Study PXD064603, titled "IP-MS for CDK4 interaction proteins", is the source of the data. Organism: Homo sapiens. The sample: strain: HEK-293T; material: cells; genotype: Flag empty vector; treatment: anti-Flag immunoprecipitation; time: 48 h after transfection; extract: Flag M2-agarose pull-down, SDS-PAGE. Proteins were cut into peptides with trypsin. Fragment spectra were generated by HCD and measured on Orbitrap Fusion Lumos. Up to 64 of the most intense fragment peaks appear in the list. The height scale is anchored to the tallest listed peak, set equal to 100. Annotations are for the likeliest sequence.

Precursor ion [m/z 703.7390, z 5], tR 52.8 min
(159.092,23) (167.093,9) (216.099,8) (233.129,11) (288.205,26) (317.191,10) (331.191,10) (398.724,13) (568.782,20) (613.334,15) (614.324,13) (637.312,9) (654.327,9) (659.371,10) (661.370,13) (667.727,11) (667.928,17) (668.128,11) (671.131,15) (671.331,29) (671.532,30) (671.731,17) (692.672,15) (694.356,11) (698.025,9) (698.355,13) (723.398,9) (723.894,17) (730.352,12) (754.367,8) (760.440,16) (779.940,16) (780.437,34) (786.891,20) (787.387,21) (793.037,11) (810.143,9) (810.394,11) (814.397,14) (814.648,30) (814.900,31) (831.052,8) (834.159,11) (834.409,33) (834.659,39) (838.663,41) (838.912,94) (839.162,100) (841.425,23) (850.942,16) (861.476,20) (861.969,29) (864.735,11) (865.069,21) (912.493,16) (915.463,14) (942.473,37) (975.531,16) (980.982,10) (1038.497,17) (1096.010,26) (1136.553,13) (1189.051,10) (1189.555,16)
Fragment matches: y2 +LR (288.205), y5 +YNE (694.356), y6 +F (841.425), y7 +T (942.473), y8 +H(+57.02) (1136.553), y8++ (568.782), y9++ +H (637.312), y10++ +W (730.352), y11++ +I (786.891), y12++ +K (850.942), y13++ +E (915.463), y14++ +M (980.982), y14+++ (654.327), y15++ +D (1038.497), y15+++ (692.672), y16++ +D (1096.010), y17++ +W (1189.051), y17+++ (793.037), y18+++ +N (831.052), y19+++ +T (864.735), y26^5 (671.131), a2 (233.129), imm. W (159.092), y26^5 isotope (671.331), y26^5 2nd isotope (671.532), y26^5 3rd isotope (671.731), y11++ isotope (787.387), y19+++ isotope (865.069), y17++ isotope (1189.555)
Call: YPIEHGIITNWDDMEKIWHH(+57.02)TFYNELR
Reliability: 0.90
Also possible: none in contention
Theoretical neutral mass: 3513.6564 Da
Error: +0.6 ppm
Share of listed intensity explained: 40%
Neutral mass: 3513.659 Da
Order taken from the database: P2-I8, Y23-E25, L26-R27